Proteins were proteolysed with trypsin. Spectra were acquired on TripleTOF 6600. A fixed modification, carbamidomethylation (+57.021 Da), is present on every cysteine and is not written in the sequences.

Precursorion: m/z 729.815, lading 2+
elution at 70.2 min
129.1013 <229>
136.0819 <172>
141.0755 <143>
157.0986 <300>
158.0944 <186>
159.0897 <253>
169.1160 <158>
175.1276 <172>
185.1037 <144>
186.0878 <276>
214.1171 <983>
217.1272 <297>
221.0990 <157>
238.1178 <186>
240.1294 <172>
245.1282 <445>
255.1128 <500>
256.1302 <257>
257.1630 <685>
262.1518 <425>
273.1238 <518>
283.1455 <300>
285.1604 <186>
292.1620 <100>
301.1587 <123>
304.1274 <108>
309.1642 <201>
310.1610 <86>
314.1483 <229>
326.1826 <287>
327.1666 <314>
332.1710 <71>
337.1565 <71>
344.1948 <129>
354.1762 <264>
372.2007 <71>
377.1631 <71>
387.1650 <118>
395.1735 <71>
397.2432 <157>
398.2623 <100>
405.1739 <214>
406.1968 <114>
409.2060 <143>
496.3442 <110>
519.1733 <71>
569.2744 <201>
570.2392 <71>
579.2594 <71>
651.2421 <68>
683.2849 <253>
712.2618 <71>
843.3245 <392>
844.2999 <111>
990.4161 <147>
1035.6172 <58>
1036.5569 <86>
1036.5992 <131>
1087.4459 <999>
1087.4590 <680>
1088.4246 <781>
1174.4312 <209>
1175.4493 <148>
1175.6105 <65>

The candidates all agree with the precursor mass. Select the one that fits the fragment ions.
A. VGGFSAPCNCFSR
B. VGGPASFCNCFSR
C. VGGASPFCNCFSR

Answer C: VGGASPFCNCFSR.

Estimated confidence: very high, 99%
Annotated peaks: y2 +SR (262.15); y3 +F (409.21); y5 +NC (683.28); y6 +C (843.32); y7 +F (990.42); y8 +P (1087.45); y9 +S (1174.43); b2 +VG (157.10); b3 +G (214.12); b4 +A (285.16); b5 +S (372.20); y1-NH3 (158.09); y2-NH3 (245.13); b5-H2O (354.18); a2 (129.10); a4 (257.16); a5 (344.19); internal GGA (186.09); internal ASP-H2O (238.12); internal ASP (256.13); internal GGAS (273.12); y9 M+1 (1175.45)